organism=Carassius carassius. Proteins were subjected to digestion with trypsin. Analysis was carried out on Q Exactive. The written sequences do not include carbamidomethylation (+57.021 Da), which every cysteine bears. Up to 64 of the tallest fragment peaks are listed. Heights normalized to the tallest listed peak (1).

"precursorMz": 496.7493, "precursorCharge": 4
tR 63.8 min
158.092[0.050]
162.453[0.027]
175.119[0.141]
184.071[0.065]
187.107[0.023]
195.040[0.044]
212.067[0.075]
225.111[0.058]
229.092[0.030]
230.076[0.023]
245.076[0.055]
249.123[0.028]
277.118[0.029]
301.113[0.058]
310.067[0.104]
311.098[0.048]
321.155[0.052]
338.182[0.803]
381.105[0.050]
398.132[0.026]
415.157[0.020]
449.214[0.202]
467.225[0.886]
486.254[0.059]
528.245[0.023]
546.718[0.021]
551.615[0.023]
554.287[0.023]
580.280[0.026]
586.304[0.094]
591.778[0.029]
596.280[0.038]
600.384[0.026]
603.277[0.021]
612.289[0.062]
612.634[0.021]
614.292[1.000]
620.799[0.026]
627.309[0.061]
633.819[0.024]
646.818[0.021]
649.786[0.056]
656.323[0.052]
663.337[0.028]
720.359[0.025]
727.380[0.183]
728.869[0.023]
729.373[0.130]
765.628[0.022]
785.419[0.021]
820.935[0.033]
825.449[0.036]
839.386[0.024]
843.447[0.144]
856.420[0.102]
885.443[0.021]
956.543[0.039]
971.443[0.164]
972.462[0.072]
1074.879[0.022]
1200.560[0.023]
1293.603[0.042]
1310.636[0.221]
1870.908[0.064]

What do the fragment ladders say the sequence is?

For precursor m/z 496.7493 and charge 4+: neutral mass 1982.968 Da.

y ions, from the C-terminus, starting at water plus a proton (19.018):
y1 175.119: +156.101 = R
y2 338.182: +163.063 = Y
y3 467.225: +129.043 = E
y4 614.292: +147.067 = F
y5 727.380: +113.088 = L/I
y6 856.420: +129.040 = E
y7 971.443: +115.023 = D
The whole peptide (MH+) lies 1012.53 above the last y ion, matching unidentified residues

b ions: N-terminus first, starting mass one proton (1.007):
b2 229.092: +228.085 = tentatively M + P, or N + N, order unknown
b ion 415.157: +186.065 = tentatively W, or A + D, or E + G, order unknown
b ion 528.245: +113.088 = L/I
b ion 885.443: +357.198 = unidentified residues

Joining the ladders at b 885.443 and y 971.443: 128.10 = K

Together the steps give [228.085][186.065]L[357.198]KDELFEYR, with each open stretch written as its mass. Mass does not tell L from I, so L stands for either.

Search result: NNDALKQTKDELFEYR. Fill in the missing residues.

228.085 Da is NN, whose residues add up to 228.086.
186.065 Da is DA, whose residues add up to 186.064.
357.198 Da is KQT, whose residues add up to 357.201.
Its calculated mass is 1982.970 Da, and the precursor gives 1982.968.

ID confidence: 99%
Ion assignments: 614.292: y(4); 467.225: y(3); 338.182: y(2); 1310.636: y(10)-H2O; 449.214: y(3)-H2O; 727.380: y(5); 971.443: y(7); 175.119: y(1); 856.420: y(6); 212.067: b(2)-NH3; 486.254: y(11)+++; 301.113: internal-NDA; 225.111: y(3)-H2O++; 245.076: internal-DE; 321.155: y(2)-NH3; 158.092: y(1)-NH3; 596.280: y(4)-H2O; 820.935: y(13)++; 229.092: b(2); 277.118: internal-FE; 249.123: internal-FE-CO; 620.799: b(11)-NH3++; 398.132: b(4)-NH3; 720.359: y(11)-NH3++; 839.386: y(6)-NH3; 528.245: b(5); 230.076: internal-ND; 728.869: y(11)++; 885.443: b(8); 785.419: y(12)++; 415.157: b(4)